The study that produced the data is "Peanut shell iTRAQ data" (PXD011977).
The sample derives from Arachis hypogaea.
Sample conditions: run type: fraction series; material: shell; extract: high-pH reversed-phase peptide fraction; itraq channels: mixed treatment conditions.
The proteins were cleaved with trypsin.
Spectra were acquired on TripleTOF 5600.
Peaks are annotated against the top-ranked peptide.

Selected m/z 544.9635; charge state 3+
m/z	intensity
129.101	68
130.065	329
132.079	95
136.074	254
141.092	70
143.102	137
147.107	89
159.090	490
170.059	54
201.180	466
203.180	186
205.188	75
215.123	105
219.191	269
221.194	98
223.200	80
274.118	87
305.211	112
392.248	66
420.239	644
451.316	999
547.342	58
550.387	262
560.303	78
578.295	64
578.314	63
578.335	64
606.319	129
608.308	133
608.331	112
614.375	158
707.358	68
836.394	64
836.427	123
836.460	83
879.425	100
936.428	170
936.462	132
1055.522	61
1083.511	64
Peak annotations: 451.316: y1; 550.387: y2; 420.239: b1; 606.319: b2; 707.358: b3; 879.425: b5; 936.428: b6; 1083.511: b7; 392.248: a1; 578.314: a2; 159.090: Imm-W; 305.211: whole tag
Top candidate: [iTRAQ8plex]-DWTGDGFVK[iTRAQ8plex] (prob. 0.99)
Modifications: an iTRAQ 8-plex tag on the N-terminus and an iTRAQ 8-plex tag on K9; Calculated monoisotopic mass: 1631.8769 Da; Mass error: -5.0 ppm; Intensity explained: 47%; Bond coverage: 7 of 8